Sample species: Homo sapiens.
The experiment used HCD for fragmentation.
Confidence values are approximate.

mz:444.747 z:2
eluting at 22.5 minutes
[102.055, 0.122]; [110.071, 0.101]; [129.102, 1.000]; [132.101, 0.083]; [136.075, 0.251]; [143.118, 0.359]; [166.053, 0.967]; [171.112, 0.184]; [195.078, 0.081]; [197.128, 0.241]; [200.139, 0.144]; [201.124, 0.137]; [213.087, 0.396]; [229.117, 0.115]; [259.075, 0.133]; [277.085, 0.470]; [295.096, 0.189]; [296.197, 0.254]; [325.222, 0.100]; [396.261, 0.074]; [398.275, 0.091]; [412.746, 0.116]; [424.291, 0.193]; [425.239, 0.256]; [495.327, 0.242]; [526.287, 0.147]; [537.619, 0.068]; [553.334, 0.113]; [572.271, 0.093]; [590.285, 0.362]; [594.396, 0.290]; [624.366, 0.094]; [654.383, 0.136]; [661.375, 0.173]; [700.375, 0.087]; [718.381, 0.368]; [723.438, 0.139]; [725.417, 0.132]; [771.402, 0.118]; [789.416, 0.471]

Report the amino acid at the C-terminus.
Methionine, symbol M.

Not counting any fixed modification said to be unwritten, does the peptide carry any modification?
Yes, it carries oxidation on M8.

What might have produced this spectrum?
VAKPVVEM[Oxidation]
Match confidence: 99%
Other candidates: none in contention

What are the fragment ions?
166.053 -> y1 | 295.096 -> y2 | 590.285 -> y5 | 718.381 -> y6 | 789.416 -> y7 | 171.112 -> b2 | 396.261 -> b4 | 495.327 -> b5 | 594.396 -> b6 | 723.438 -> b7 | 277.085 -> y2-H2O | 526.287 -> y5-CH4SO | 572.271 -> y5-H2O | 654.383 -> y6-CH4SO | 700.375 -> y6-H2O | 725.417 -> y7-CH4SO | 771.402 -> y7-H2O | 143.118 -> a2 | 412.746 -> p-CH4SO^2+ | 197.128 -> internal-PV | 200.139 -> internal-AK | 201.124 -> internal-VE-CO | 229.117 -> internal-VE | 296.197 -> internal-PVV | 325.222 -> internal-KPV | 424.291 -> internal-KPVV | 425.239 -> internal-PVVE | 102.055 -> Imm-E